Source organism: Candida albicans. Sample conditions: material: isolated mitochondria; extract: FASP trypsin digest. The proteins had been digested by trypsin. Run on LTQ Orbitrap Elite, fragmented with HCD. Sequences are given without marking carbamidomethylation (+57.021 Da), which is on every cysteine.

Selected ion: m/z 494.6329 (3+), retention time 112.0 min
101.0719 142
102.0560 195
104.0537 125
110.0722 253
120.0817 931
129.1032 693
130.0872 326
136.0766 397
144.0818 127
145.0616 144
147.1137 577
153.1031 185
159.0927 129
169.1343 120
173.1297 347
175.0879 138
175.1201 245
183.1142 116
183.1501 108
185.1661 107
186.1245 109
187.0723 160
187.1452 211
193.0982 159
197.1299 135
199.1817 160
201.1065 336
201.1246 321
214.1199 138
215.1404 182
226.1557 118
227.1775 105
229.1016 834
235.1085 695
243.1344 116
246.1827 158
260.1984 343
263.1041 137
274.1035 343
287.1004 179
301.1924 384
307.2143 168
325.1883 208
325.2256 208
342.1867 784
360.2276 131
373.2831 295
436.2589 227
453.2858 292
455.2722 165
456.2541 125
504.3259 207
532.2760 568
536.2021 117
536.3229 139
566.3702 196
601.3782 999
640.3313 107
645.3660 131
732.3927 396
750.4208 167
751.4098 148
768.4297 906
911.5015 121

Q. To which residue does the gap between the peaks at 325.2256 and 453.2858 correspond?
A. Observed difference: 128.0602. Matching residue: glutamine (Q). Residue mass: 128.0586.

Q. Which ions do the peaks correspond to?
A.
y1	147.1137
y2	260.1984
y3	373.2831
y3²⁺	187.1452
y4	504.3259
y5	601.3782
y5²⁺	301.1924
b2	226.1557
b3	325.2256
b4	453.2858
b5	566.3702
b7	768.4297
y1-H2O	129.1032
y1-NH3	130.0872
b3-H2O	307.2143
b4-NH3	436.2589
b7-H2O	750.4208
b7-NH3	751.4098
internal PVQ	325.1883
internal IPM	342.1867
internal IPML	455.2722
internal PVQLSD	640.3313
Imm-Q	101.0719
Imm-M	104.0537

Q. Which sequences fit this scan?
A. KPVQLSDIPMLLK - very strong
Likely co-fragmented peptide: DFSGEVLSIGDNVK, charge 3, m/z 493.92; its peaks: y2 246.1827, b2 263.1041, y3 360.2276, y5 532.2760, b5 536.2021, y7 732.3927